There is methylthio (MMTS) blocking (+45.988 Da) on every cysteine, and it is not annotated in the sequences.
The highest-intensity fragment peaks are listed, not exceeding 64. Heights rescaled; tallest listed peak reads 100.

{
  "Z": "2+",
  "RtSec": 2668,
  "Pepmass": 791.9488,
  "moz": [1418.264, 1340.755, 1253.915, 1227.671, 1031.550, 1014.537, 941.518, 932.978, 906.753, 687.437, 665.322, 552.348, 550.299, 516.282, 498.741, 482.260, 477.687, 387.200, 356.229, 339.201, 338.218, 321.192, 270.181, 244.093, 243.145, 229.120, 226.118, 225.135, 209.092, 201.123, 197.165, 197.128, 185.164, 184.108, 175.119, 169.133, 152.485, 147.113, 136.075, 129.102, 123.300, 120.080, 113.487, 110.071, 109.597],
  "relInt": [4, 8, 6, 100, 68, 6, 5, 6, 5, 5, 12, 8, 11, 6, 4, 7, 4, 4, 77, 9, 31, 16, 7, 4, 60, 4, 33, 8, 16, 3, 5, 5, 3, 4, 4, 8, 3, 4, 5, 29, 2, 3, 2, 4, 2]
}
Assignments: 120.080 -> Imm-F, 129.102 -> y1-H2O, 147.113 -> y1, 169.133 -> int PV-CO, 197.128 -> int PV, 225.135 -> b2-H2O, 226.118 -> b2-NH3, 243.145 -> b2, 244.093 -> int DQ, 270.181 -> int GLV, 338.218 -> b3-H2O, 339.201 -> b3-NH3, 356.229 -> b3, 482.260 -> int PGLVD, 516.282 -> y9^2, 550.299 -> y4, 552.348 -> b5, 665.322 -> y5, 1031.550 -> y9, 1227.671 -> y11, 1340.755 -> y12
Top candidate: NKIPVPGLVDQFQK (prob. 90%)
Mods: none | Calculated mass: 1581.8879 Da | Precursor mass error: -3.0 ppm | Matched intensity: 81% | Bonds covered: 6 of 13 | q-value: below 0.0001 | Species: Diaphorina citri | Precursor neutral mass: 1581.883 Da | Order not fixed by the main ion series: N1-K2, P4-V5, P6-V9, Q11-Q13

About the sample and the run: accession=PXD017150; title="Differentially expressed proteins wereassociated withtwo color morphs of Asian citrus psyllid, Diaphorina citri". Taxonomy: Diaphorina citri. The study compares protein profiles of blue and non-blue (gray and yellow) color morphs of the Asian citrus psyllid, which differ in flight capacity and in how efficiently they transmit the Huanglongbing-associated bacterium. It also asks how infection with that bacterium changes the abundance of immunity-related proteins in each morph. Whole psyllids cryoground, TCA/acetone precipitation, urea/TEAB resuspension, DTT reduction, MMTS alkylation, trypsin digestion, MCX SPE cleanup; LC-MS/MS on a Q Exactive. Protein digestion was performed with trypsin. Data were collected on Q Exactive.